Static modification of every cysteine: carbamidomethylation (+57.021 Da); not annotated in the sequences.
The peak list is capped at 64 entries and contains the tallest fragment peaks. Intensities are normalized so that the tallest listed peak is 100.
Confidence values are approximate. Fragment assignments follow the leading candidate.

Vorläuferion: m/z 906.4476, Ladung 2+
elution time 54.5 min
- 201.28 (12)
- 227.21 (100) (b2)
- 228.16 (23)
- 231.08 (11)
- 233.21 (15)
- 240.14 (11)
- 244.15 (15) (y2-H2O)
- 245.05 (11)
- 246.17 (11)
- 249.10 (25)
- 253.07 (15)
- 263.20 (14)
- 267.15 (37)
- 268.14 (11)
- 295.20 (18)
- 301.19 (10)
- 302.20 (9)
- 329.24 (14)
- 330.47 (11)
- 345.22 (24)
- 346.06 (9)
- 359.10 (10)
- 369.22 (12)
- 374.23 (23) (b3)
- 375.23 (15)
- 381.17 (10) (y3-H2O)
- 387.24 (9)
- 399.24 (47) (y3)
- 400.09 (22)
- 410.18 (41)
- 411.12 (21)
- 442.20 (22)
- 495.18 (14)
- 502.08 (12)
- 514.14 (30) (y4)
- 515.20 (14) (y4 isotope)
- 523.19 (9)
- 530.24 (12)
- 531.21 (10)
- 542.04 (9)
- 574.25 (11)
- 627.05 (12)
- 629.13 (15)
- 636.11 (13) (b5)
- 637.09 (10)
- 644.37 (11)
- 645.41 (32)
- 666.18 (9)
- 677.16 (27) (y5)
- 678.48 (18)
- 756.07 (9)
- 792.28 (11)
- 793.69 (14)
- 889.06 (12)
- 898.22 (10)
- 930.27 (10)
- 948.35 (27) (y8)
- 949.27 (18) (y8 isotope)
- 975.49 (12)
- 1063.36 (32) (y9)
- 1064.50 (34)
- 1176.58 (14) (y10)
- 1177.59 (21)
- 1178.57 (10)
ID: LIFFDIDGTIYDHDK
Certainty: 99%
PTMs: none; Formula: C85H122N18O26; Theoretical neutral mass: 1810.8778 Da; Precursor mass error: +1.6 ppm; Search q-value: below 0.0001; Organism: Bacillus subtilis; Measured neutral mass: 1810.881 Da

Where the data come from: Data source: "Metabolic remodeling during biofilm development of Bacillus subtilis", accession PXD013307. Species of origin: Bacillus subtilis subsp. subtilis NCIB 3610 = ATCC 6051 = DSM 10. Sample conditions: strain: NCIB 3610; material: pellicle biofilm cells; time: 32 h. Enzyme: trypsin. How were the ions fragmented? By HCD. Fragments were measured at unit resolution, so match them within 0.5 m/z.